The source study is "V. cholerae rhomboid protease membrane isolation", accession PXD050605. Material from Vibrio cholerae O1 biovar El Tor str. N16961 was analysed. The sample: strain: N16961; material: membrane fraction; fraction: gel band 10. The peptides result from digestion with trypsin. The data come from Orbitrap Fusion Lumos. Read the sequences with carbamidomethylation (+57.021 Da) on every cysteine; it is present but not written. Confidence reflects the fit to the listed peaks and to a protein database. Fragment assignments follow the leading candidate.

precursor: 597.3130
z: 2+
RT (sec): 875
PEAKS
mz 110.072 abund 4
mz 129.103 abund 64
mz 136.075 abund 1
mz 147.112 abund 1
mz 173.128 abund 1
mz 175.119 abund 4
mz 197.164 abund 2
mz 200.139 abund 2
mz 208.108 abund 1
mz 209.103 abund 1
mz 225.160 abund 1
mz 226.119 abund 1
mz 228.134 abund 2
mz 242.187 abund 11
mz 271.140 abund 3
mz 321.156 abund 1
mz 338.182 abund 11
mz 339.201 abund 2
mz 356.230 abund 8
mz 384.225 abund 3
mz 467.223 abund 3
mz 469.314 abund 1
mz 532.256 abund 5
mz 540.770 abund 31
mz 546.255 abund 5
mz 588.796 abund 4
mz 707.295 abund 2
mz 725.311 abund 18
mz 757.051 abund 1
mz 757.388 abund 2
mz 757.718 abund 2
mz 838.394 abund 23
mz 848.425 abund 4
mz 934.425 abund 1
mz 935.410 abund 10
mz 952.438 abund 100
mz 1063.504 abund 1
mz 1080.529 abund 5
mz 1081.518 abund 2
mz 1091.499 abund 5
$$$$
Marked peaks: y1 +R (175.119) | y2 +Y (338.182) | y3 +E (467.223) | y5 +EE (725.311) | y6 +L (838.394) | y7 +N (952.438) | y8 +K (1080.529) | y8(2+) (540.770) | b2 +IK (242.187) | b3 +N (356.230) | b4 +L (469.314) | y2-NH3 (321.156) | y5-H2O (707.295) | y7-H2O (934.425) | y7-NH3 (935.410) | y8-NH3 (1063.504) | y8-NH3(2+) (532.256) | b2-NH3 (225.160) | b3-NH3 (339.201) | p-NH3(2+) (588.796) | int NL-CO (200.139) | int NL (228.134) | Y immonium (136.075)
Sequences that fit:
1) IKNLEEEYR - 99%
Elemental formula: C52H84N14O18 | Calculated monoisotopic mass: 1192.6088 Da | Precursor mass error: +2.2 ppm | Bond coverage: 7 of 8 | Protein's organism: Vibrio cholerae